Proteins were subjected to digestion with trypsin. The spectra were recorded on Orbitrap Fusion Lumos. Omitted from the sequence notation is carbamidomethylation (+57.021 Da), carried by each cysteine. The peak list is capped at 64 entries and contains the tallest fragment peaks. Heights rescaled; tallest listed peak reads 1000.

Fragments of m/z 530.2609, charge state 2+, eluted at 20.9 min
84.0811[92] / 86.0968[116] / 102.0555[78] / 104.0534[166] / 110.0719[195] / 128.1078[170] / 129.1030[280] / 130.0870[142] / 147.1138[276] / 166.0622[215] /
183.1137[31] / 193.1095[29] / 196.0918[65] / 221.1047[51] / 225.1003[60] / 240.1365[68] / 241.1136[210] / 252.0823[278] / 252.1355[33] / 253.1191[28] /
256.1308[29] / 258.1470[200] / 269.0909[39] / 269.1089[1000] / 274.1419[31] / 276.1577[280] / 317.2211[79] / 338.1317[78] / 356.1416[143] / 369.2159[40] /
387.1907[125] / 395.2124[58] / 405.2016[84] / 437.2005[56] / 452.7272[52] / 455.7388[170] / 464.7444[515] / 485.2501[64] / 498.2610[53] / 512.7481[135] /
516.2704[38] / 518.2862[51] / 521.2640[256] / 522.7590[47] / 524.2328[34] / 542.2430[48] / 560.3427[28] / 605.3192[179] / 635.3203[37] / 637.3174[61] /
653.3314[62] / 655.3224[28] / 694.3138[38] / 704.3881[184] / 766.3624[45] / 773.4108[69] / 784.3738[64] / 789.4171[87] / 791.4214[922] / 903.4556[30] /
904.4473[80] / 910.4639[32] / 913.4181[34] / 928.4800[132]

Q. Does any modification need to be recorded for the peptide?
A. Negative.

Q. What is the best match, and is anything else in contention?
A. MHSVSIEEK
Posterior probability: 99%

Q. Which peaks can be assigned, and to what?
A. 84.08 immonium K-NH3; 86.10 immonium L/I; 102.06 immonium E; 104.05 immonium M; 110.07 immonium H; 129.10 y1-H2O; 130.09 y1-NH3; 147.11 y1; 225.10 internal HS; 241.11 a2; 256.13 internal SVS-H2O; 258.15 y2-H2O; 269.11 b2; 274.14 internal SVS; 276.16 y2; 338.13 b3-H2O; 356.14 b3; 387.19 y3-H2O; 405.20 y3; 437.20 b4-H2O; 455.74 y8-H2O^2; 464.74 y8^2; 518.29 y4; 521.26 precursor-H2O^2; 524.23 b5-H2O; 542.24 b5; 605.32 y5; 637.32 b6-H2O; 655.32 b6; 704.39 y6; 766.36 b7-H2O; 773.41 y7-H2O; 784.37 b7; 791.42 y7; 910.46 y8-H2O; 913.42 b8; 928.48 y8